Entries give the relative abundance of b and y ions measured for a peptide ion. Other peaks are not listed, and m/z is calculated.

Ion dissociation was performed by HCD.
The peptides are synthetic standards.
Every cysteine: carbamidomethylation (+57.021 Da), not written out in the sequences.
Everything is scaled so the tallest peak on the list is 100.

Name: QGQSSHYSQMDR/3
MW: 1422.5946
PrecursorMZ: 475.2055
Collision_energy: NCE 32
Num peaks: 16
175.119 52 y1
186.087 25 b2
400.174 3 y6(2+)
421.186 40 y3
468.703 46 y7(2+)
512.219 18 y8(2+)
549.245 30 y4
555.735 36 y9(2+)
625.269 3 b6
636.277 100 y5
648.275 14 y11(2+)
799.340 87 y6
875.364 2 b8
936.399 7 y7
1023.431 5 y8
1110.463 2 y9

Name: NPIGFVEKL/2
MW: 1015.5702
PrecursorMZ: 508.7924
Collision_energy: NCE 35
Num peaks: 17
132.102 26 y1
212.103 18 b2
260.197 80 y2
325.187 41 b3
382.208 8 b4
389.239 49 y3
443.245 4 b8(2+)
451.771 32 y8(2+)
488.308 59 y4
529.277 6 b5
628.345 6 b6
635.376 19 y5
692.398 100 y6
757.388 3 b7
805.482 28 y7
885.483 2 b8
902.535 6 y8

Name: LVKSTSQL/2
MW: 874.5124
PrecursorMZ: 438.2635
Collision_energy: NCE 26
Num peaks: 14
132.102 34 y1
213.160 35 b2
260.160 6 y2
308.687 2 b6(2+)
341.255 2 b3
347.193 2 y3
372.716 8 b7(2+)
428.287 3 b4
529.334 5 b5
535.272 2 y5
616.366 17 b6
663.367 100 y6
744.425 29 b7
762.436 24 y7